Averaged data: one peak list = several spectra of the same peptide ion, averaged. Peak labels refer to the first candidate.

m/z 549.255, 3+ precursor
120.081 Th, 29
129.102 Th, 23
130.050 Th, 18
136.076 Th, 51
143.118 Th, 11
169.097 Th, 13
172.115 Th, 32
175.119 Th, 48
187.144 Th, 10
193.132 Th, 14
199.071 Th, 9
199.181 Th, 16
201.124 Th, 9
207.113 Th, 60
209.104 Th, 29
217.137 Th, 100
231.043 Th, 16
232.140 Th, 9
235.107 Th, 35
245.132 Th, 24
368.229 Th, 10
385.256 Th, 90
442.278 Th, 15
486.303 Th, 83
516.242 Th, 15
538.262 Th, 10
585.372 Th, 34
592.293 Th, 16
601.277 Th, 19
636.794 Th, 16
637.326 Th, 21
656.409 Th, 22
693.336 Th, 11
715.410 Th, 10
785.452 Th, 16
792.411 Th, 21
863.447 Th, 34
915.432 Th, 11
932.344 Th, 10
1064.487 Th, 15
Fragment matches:
175.119	y1+
193.132	y3++
201.124	VT internal
209.104	AH internal
217.137	a2+
245.132	b2+
368.229	y3-NH3+
385.256	y3+
486.303	y4+
585.372	y5+
656.409	y6+
785.452	y7+
Rank 1: MLAHC[Glutathione]EAVTPIR
P(correct): 0.99
Other candidates: nothing close
Mods: glutathionylation on C5
Elemental formula: C67H112N20O22S3
Calculated mass: 1644.7422 Da
Matched intensity: 46%
Source protein: Enoyl-[acyl-carrier-protein] reductase [NADH] FabI (fabI, P0AEK4)
Residues: 206-217
Organism: Escherichia coli

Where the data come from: Source organism: Escherichia coli. Spectra were acquired by HCD fragmentation.